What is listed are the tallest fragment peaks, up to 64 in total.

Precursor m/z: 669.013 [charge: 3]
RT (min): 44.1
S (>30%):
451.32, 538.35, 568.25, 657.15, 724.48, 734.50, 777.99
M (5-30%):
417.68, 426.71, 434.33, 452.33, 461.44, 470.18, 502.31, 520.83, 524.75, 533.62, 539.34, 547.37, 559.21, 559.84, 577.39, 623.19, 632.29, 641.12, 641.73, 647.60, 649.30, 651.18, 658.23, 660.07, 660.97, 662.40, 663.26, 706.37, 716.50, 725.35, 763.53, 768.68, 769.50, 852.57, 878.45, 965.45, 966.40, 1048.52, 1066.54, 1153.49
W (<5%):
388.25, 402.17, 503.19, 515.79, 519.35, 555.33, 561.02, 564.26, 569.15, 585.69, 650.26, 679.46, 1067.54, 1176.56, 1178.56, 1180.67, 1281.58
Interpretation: [TMTpro]-EIDTDSTSQGESK[TMTpro], 0.99
PTMs: a TMTpro tag on the N-terminus and a TMTpro tag on K13 | Chemical formula: C70[13C]14H139N17[15N]4O34 | Theoretical neutral mass: 2004.0144 Da | Share of listed intensity explained: 75% | Cleavages seen: 10 of 12 | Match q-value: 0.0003 | Protein: E3 SUMO-protein ligase RanBP2 (RANBP2, P49792) | Protein positions: 2824-2836 | Species: Homo sapiens | Neutral mass: 2004.017 Da | Residues the ladder does not order: E1-I2, G10-E11
Fragment matches:
m/z 426.71: y5++
m/z 451.32: y1+
m/z 452.33: y1+ isotope
m/z 470.18: y6++
m/z 519.35: a2+
m/z 520.83: y7++
m/z 524.75: b7-H2O++
m/z 533.62: b7++
m/z 538.35: y2+
m/z 539.34: y2+ isotope
m/z 547.37: b2+
m/z 555.33: y8-H2O++
m/z 564.26: y8++
m/z 568.25: b8-H2O++
m/z 577.39: b8++
m/z 632.29: b9-H2O++
m/z 641.12: b9++
m/z 649.30: y3-H2O+
m/z 650.26: y3-H2O+ isotope
m/z 662.40: b3+
m/z 706.37: y4-H2O+
m/z 724.48: y4+
m/z 725.35: y4+ isotope
m/z 734.50: b11++
m/z 763.53: b4+
m/z 777.99: b12++
m/z 852.57: y5+
m/z 878.45: b5+
m/z 965.45: b6+
m/z 966.40: b6+ isotope
m/z 1048.52: b7-H2O+
m/z 1066.54: b7+
m/z 1067.54: b7+ isotope
m/z 1153.49: b8+
m/z 1281.58: b9+

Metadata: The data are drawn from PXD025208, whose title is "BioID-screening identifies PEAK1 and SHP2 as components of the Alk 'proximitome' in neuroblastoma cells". Organism: Homo sapiens. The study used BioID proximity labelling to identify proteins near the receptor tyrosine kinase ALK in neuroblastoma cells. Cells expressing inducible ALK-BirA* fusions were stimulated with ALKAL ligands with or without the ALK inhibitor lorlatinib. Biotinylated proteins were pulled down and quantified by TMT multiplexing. Streptavidin pull-down of biotinylated proteins, on-bead LysC/trypsin digestion, TMTpro 16-plex labelling, high-pH reversed-phase fractionation into 5 fractions; nanoLC C18 on Orbitrap Fusion Lumos, SPS-MS3 reporter quantitation. enzyme=trypsin. MS instrument: Orbitrap Fusion Lumos | fragmentation: CID. Fragment masses are of low resolution, good to about 0.5 m/z.